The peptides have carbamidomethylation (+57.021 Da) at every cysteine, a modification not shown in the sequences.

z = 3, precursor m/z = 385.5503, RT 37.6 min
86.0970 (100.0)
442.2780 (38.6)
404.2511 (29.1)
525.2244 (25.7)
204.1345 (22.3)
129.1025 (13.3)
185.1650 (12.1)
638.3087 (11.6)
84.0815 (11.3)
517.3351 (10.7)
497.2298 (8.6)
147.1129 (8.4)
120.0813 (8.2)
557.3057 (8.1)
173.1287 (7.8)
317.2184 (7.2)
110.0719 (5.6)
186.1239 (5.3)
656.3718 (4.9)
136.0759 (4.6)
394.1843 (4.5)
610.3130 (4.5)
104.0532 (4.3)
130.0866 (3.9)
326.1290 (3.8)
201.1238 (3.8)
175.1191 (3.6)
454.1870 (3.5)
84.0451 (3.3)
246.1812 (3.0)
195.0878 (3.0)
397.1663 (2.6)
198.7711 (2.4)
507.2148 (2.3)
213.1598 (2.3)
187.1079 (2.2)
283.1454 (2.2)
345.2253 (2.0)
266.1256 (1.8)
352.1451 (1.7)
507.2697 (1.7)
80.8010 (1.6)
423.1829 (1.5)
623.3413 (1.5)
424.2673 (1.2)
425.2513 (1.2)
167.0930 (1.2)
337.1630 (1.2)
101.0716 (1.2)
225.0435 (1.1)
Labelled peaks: {"147.1129": "y1+", "204.1345": "y2+", "317.2184": "y3+", "404.2511": "y4+", "517.3351": "y5+", "326.1290": "b3+", "397.1663": "b4+", "454.1870": "b5+", "525.2244": "b6+", "638.3087": "b7+", "129.1025": "y1-H2O+", "130.0866": "y1-NH3+", "186.1239": "y2-H2O+", "187.1079": "y2-NH3+", "507.2148": "b6-H2O+", "497.2298": "a6+", "610.3130": "a7+", "167.0930": "internal GH-CO", "173.1287": "internal IS-CO", "195.0878": "internal GH", "201.1238": "internal IS", "266.1256": "internal GHA", "337.1630": "internal HAGA", "84.0815": "Imm-K-NH3", "86.0970": "Imm-L/I", "104.0532": "Imm-M", "110.0719": "Imm-H"}
Peptide candidates: {"MGHAGAIISLGK": "firm, 99%"}
Molecular formula: C50H87N15O14S | Theoretical neutral mass: 1153.6278 Da | Explained intensity: 73% | Cleavages seen: 9 of 11 | From protein: Succinate--CoA ligase [ADP/GDP-forming] subunit alpha, mitochondrial (G4VI16) | Observed mass: 1153.629 Da | Order not fixed by the main ion series: M1-H3
Looks chimeric with: IVDPLGR [z=2] - y1+ 175.1191, b2+ 213.1598, y3+ 345.2253, y4+ 442.2780, y5+ 557.3057, y6+ 656.3718

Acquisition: Species sampled: Schistosoma mansoni. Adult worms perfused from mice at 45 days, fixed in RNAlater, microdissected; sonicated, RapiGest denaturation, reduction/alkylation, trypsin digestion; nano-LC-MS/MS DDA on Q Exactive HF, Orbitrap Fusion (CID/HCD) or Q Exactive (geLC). Experimental condition: material: esophageal fragment; time: adult, 45 days after mouse infection. Enzyme: trypsin.